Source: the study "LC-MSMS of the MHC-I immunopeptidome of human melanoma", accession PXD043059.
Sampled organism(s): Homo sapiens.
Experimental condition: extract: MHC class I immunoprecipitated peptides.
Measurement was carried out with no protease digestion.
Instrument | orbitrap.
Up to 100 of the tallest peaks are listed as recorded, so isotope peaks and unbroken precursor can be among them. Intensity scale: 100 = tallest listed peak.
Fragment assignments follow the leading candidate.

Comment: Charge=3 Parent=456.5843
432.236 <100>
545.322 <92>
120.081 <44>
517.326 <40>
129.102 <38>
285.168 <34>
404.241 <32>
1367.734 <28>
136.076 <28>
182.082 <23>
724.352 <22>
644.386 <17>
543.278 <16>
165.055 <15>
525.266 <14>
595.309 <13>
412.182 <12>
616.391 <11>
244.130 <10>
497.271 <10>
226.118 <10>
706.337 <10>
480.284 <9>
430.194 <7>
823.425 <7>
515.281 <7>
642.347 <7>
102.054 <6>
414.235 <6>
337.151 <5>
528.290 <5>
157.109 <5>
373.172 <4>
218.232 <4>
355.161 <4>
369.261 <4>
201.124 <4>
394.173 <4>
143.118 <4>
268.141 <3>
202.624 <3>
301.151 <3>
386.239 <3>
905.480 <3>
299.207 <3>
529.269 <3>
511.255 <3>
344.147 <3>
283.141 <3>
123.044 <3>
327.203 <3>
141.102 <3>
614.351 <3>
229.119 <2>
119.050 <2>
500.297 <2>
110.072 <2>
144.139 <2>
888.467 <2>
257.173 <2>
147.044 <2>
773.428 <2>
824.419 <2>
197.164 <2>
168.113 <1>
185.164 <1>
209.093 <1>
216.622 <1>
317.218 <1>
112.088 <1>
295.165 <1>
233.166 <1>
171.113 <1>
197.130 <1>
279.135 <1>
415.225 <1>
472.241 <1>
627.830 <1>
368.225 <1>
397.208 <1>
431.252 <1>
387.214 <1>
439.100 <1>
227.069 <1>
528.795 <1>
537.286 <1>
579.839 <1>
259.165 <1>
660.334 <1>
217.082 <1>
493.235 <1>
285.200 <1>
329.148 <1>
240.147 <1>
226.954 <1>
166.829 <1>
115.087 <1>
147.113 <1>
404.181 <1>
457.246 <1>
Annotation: [(182.082, "y1 +Y"), (295.165, "y2 +L"), (480.284, "y4 +KG"), (595.309, "y5 +D"), (724.352, "y6 +E"), (823.425, "y7 +V"), (285.168, "b2 +RQ"), (432.236, "b3 +F"), (216.622, "b3^2"), (545.322, "b4 +L"), (644.386, "b5 +V"), (773.428, "b6 +E"), (387.214, "b6^2"), (888.467, "b7 +D"), (537.286, "b9^2 +KG"), (706.337, "y6-H2O"), (268.141, "b2-NH3"), (528.290, "b4-NH3"), (257.173, "a2"), (404.241, "a3"), (517.326, "a4"), (616.391, "a5"), (1367.734, "precursor"), (143.118, "int. GL-CO"), (171.113, "int. GL"), (201.124, "int. VE-CO"), (229.119, "int. VE"), (244.130, "int. DK"), (299.207, "int. KGL"), (301.151, "int. DKG"), (344.147, "int. VED"), (355.161, "int. EDK-H2O"), (373.172, "int. EDK"), (414.235, "int. DKGL"), (430.194, "int. EDKG"), (472.241, "int. VEDK"), (102.054, "E immonium"), (112.088, "R-NH3 immonium"), (120.081, "F immonium"), (136.076, "Y immonium")]
ID: RQFLVEDKGLY
Probability: 99%
Mods: none
Calculated mass: 1366.7245 Da
Precursor error: +4.8 ppm
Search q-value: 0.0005
Source protein: Protein transport protein Sec24D (SEC24D, O94855)
Protein positions: 1001-1011
Organism: Homo sapiens